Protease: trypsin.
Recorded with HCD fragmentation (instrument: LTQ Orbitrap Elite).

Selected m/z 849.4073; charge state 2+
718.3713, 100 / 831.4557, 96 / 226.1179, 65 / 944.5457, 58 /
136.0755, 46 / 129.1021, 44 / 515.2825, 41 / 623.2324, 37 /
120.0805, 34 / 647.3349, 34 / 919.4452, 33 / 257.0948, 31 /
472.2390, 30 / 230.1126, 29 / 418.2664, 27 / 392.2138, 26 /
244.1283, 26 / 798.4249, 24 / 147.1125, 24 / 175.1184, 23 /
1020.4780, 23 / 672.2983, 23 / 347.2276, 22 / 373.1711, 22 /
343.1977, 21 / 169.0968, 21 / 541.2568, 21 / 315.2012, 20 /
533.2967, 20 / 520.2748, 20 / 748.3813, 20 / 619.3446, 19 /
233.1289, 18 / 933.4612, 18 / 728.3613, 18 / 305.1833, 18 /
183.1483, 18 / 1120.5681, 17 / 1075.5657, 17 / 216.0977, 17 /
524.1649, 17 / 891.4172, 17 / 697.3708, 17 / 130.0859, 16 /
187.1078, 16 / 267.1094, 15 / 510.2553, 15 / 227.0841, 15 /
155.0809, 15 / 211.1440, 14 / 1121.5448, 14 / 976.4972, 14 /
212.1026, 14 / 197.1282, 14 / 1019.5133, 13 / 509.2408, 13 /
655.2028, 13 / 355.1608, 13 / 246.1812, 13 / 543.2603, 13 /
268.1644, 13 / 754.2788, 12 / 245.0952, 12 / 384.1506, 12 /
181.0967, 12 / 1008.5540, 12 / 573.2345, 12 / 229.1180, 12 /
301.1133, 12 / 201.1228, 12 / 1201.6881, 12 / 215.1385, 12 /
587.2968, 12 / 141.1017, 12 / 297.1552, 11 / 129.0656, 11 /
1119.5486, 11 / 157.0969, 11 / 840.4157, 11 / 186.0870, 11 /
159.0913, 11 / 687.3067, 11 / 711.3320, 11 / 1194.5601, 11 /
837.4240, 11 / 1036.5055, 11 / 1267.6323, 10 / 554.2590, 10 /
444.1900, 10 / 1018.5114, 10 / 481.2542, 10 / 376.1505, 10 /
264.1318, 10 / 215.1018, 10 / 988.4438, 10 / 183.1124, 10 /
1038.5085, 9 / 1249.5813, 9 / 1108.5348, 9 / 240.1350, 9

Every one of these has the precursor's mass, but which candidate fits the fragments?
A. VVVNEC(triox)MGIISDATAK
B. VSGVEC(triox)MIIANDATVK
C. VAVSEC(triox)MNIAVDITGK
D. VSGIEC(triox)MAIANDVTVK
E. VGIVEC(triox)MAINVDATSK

B (VSGVEC(triox)MIIANDATVK). Count the b and y ions that match: 1 for A, 15 for B, 4 for C, 5 for D and 2 for E.

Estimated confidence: fairly high
What each peak is:
ion	m/z
y7	718.3713
y8	831.4557
b3-H2O	226.1179
y9	944.5457
y1-H2O	129.1021
y5-H2O	515.2825
b6	623.2324
y6	647.3349
b5	472.2390
y4	418.2664
b3	244.1283
y1	147.1125
y3	347.2276
int. SGVE	373.1711
b4	343.1977
b2-H2O	169.0968
a4	315.2012
y5	533.2967
y1-NH3	130.0859
b2	187.1078
y2	246.1812
b7	754.2788
int. AND	301.1133